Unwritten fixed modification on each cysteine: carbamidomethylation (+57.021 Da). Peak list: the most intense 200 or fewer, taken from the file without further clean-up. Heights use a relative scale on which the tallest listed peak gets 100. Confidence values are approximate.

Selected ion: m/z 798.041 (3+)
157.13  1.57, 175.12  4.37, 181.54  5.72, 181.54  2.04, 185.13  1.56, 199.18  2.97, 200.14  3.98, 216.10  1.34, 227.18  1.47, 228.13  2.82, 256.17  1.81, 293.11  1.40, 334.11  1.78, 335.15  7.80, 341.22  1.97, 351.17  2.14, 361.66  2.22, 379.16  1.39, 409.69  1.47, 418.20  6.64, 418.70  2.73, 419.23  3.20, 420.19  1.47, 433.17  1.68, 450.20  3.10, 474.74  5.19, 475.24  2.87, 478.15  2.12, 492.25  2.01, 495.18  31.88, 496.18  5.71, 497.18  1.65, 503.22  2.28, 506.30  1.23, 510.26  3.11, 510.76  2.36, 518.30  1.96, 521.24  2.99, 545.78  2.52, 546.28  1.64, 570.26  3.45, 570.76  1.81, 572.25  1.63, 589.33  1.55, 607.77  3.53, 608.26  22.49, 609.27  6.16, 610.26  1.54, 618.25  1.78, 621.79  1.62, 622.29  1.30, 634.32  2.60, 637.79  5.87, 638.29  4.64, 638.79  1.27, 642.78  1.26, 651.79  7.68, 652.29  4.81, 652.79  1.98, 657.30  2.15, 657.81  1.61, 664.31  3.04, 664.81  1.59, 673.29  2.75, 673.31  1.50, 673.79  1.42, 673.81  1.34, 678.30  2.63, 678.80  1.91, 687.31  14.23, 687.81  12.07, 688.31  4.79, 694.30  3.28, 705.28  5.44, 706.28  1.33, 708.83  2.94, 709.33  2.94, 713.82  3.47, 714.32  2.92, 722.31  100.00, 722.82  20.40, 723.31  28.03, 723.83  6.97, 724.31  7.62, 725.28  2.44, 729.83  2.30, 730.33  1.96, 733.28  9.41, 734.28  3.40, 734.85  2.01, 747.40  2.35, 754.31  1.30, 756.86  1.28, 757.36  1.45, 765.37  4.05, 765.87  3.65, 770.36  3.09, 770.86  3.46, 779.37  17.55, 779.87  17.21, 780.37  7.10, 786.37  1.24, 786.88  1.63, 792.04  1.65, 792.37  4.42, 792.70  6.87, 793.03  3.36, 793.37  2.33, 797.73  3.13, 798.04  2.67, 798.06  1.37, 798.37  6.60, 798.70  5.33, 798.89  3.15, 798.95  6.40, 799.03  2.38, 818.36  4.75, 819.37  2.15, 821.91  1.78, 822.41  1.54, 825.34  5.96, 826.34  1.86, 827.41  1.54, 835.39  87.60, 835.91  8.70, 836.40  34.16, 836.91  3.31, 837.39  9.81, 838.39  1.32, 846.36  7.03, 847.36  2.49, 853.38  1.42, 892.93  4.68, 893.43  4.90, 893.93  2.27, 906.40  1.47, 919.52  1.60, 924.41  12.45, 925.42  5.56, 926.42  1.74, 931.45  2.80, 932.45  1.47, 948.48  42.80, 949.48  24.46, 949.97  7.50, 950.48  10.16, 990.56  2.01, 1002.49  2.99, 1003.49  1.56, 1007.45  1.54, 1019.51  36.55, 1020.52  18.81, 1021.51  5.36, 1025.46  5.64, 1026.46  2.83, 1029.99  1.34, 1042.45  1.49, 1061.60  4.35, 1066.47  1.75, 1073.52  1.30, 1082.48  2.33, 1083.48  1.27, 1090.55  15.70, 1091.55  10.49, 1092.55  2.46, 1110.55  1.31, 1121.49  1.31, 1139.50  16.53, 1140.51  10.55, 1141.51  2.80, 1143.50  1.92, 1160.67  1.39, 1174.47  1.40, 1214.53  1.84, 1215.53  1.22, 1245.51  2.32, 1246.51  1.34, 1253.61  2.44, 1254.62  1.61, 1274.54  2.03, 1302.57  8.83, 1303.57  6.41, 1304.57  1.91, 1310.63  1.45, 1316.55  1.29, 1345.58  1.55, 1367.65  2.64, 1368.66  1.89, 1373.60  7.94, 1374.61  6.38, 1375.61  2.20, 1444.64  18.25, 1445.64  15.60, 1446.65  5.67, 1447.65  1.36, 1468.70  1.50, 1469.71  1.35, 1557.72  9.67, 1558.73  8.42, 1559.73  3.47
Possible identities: {"AKYESDMVTGGYAALINLCCR": "99%"}
Modifications: only the fixed ones | Matched intensity: 83% | Bond coverage: 17 of 20 | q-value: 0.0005 | Measured neutral mass: 2391.101 Da | Order not shown by the fragments: A1-K2, Y3-E4, S5-D6
Annotated peaks: AL-CO internal = 157.13 | y1 = 175.12 | AL internal = 185.13 | LI-CO internal = 199.18 | b2 = 200.14 | TGG internal = 216.10 | LI internal = 227.18 | IN internal = 228.13 | AAL internal = 256.17 | YE internal = 293.11 | SDM internal = 334.11 | y2 = 335.15 | LIN internal = 341.22 | y5++ = 361.66 | TGGY internal = 379.16 | y6-NH3++ = 409.69 | y6++ = 418.20 | y6++ 13C = 418.70 | YAAL internal = 419.23 | SDMV internal = 433.17 | y7++ = 474.74 | y7++ 13C = 475.24 | y3-NH3 = 478.15 | b4 = 492.25 | y3 = 495.18 | y3 13C = 496.18 | y8++ = 510.26 | y8++ 13C = 510.76 | y9++ = 545.78 | y9++ 13C = 546.28 | b11++ = 570.26 | b11++ 13C = 570.76 | y4 = 608.26 | y4 13C = 609.27 | b12-H2O++ = 642.78 | b12++ = 651.79 | b12++ 13C = 652.29 | b12++ 13C2 = 652.79 | b13-H2O++ = 678.30 | b13-H2O++ 13C = 678.80 | b13++ = 687.31 | b13++ 13C = 687.81 | b13++ 13C2 = 688.31 | b6 = 694.30 | y5-NH3 = 705.28 | y5-NH3 13C = 706.28 | b14-H2O++ = 713.82 | b14-H2O++ 13C = 714.32 | y5 = 722.31 | b14++ = 722.82 | y5 13C = 723.31 | y13++ = 734.85 | b15-H2O++ = 770.36 | b15-H2O++ 13C = 770.86 | b15++ = 779.37 | b15++ 13C = 779.87 | b15++ 13C2 = 780.37 | precursor-H2O+++ = 792.04 | precursor-NH3+++ = 792.37 | precursor-NH3+++ 13C = 792.70 | precursor-NH3+++ 13C2 = 793.03 | precursor-NH3+++ 13C3 = 793.37 | precursor+++ = 798.04 | precursor+++ 13C = 798.37 | precursor+++ 13C2 = 798.70 | precursor+++ 13C3 = 799.03 | y6-NH3 = 818.36 | y6-NH3 13C = 819.37 | b7 = 825.34 | b7 13C = 826.34 | y6 = 835.39 | b16++ = 835.91 | y6 13C = 836.40 | y6 13C2 = 837.39 | y6 13C3 = 838.39 | b17++ = 892.93 | b17++ 13C = 893.43 | b17++ 13C2 = 893.93 | b8-H2O = 906.40 | b8 = 924.41 | b8 13C = 925.42 | b8 13C2 = 926.42 | y7-NH3 = 931.45 | y7-NH3 13C = 932.45 | y7 = 948.48 | y7 13C = 949.48 | y7 13C2 = 950.48 | y8-NH3 = 1002.49 | y8-NH3 13C = 1003.49 | b9-H2O = 1007.45 | y8 = 1019.51 | y8 13C = 1020.52 | y8 13C2 = 1021.51 | b9 = 1025.46 | b9 13C = 1026.46 | y9-NH3 = 1073.52 | b10 = 1082.48 | b10 13C = 1083.48 | y9 = 1090.55 | y9 13C = 1091.55 | y9 13C2 = 1092.55 | b11-H2O = 1121.49 | b11 = 1139.50 | b11 13C = 1140.51 | b11 13C2 = 1141.51 | y10 = 1253.61 | y10 13C = 1254.62 | b12 = 1302.57 | b12 13C = 1303.57 | b12 13C2 = 1304.57 | y11 = 1310.63 | y12 = 1367.65 | y12 13C = 1368.66 | b13 = 1373.60 | b13 13C = 1374.61 | b13 13C2 = 1375.61 | b14 = 1444.64 | b14 13C = 1445.64 | b14 13C2 = 1446.65 | b14 13C3 = 1447.65 | y13 = 1468.70 | y13 13C = 1469.71 | b15 = 1557.72 | b15 13C = 1558.73 | b15 13C2 = 1559.73

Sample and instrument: Sample origin: Homo sapiens. Sample details: treatment: in situ SDA crosslinking with UV; fraction: SEC fraction 7. Digestion: trypsin. These spectra were measured on Orbitrap Eclipse.